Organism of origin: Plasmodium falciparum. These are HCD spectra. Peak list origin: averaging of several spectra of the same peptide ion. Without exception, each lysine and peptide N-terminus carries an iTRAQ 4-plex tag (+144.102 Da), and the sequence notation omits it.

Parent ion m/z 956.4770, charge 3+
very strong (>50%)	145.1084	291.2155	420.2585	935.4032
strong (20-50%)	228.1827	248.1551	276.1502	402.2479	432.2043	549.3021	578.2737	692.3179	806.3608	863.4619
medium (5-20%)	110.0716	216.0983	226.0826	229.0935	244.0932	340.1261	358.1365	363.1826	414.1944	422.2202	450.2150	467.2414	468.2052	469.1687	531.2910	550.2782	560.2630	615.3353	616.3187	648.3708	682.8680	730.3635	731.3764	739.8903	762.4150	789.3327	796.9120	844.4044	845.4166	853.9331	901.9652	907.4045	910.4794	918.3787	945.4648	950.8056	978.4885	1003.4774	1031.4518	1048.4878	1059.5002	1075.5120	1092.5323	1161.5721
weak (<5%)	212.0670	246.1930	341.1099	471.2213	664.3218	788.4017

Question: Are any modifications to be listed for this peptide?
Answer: None.

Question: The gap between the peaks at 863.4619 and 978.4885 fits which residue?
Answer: Taking the difference yields 115.0266, in agreement with aspartate (D), residue mass 115.0269.

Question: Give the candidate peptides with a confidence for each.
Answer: MSSQNNEIINNNKNDTNVEEK - 0.99

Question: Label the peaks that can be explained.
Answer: [(291.22, "y1"), (420.26, "y2"), (549.30, "y3"), (648.37, "y4"), (762.42, "y5"), (863.46, "y6"), (978.49, "y7"), (1092.53, "y8"), (682.87, "y9^2"), (739.89, "y10^2"), (796.91, "y11^2"), (853.93, "y12^2"), (910.48, "y13^2"), (276.15, "b1"), (363.18, "b2"), (450.22, "b3"), (578.27, "b4"), (692.32, "b5"), (806.36, "b6"), (935.40, "b7"), (1048.49, "b8"), (1161.57, "b9"), (402.25, "y2-H2O"), (531.29, "y3-H2O"), (1075.51, "y8-NH3"), (731.38, "y10-NH3^2"), (788.40, "y11-NH3^2"), (901.97, "y13-NH3^2"), (432.20, "b3-H2O"), (560.26, "b4-H2O"), (789.33, "b6-NH3"), (918.38, "b7-NH3"), (1031.45, "b8-NH3"), (248.16, "a1"), (422.22, "a3"), (550.28, "a4"), (664.32, "a5"), (907.40, "a7"), (950.81, "p-NH3^3"), (216.10, "SQ internal"), (226.08, "NE-H2O internal"), (229.09, "NN internal"), (244.09, "NE internal"), (340.13, "NNE-H2O internal"), (358.14, "NNE internal"), (471.22, "NNEI internal"), (615.34, "NNNK internal"), (616.32, "NKND internal"), (145.11, "tag ion")]

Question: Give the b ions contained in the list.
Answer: b1, b2, b3, b4, b5, b6, b7, b8 and b9.

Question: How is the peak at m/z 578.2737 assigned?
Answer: The ion observed at m/z 578.2737 is b4. It represents the first 4 residues (MSSQ), charge 1+.

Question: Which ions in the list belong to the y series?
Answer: y1, y2, y3, y4, y5, y6, y7, y8, y9, y10, y11, y12 and y13.